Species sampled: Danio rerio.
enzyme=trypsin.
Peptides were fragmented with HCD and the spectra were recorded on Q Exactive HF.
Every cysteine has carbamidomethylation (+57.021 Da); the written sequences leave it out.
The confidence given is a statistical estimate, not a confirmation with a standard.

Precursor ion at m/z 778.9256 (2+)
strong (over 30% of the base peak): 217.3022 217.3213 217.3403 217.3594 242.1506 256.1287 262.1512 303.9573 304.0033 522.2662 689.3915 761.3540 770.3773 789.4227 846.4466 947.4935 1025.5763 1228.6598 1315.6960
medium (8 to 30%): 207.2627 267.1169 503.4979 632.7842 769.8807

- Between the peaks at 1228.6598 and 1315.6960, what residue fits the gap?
  The gap comes to 87.0362. The residue that fits is serine (S), residue mass 87.0320.

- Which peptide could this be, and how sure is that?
  1. LQSPAITGPAVPYSR, probability 99%

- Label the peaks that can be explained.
  - 242.15: b2
- 256.13: internal SPA
- 262.15: y2
- 522.27: y4
- 789.42: y7
- 846.45: y8
- 947.49: y9
- 1228.66: y12
- 1315.70: y13

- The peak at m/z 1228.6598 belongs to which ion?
  Identity of m/z 1228.6598: y12 - the last 12 residues (PAITGPAVPYSR), charge 1+.

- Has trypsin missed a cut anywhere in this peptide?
  None were missed.